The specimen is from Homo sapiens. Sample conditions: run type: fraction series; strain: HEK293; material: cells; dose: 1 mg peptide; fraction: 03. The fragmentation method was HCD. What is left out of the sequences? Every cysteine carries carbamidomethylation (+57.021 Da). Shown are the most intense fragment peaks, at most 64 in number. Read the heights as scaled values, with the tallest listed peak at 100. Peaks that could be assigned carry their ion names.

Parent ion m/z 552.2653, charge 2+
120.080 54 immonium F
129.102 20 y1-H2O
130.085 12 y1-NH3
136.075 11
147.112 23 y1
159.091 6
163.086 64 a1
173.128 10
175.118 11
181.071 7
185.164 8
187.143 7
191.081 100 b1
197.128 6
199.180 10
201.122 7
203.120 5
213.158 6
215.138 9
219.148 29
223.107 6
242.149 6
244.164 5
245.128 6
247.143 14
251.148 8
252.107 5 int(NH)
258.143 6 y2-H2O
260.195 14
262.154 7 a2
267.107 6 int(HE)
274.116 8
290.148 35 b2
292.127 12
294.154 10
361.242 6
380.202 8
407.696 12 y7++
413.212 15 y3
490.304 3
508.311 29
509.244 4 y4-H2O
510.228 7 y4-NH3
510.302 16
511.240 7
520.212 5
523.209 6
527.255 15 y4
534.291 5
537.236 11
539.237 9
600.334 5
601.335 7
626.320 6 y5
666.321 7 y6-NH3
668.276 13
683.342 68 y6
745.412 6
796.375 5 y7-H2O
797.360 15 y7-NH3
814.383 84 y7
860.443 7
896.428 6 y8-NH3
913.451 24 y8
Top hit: (carb)-FVMGVNHEK
How sure: very strong
Chemical formula: C48H74N14O14S; Backbone bonds with an ion: 7 of 8; Protein match: Glyceraldehyde-3-phosphate dehydrogenase (GAPDH, P04406); Residues: 131-139; Observed mass: 1102.516 Da; Residues whose order the peaks leave open: H7-E8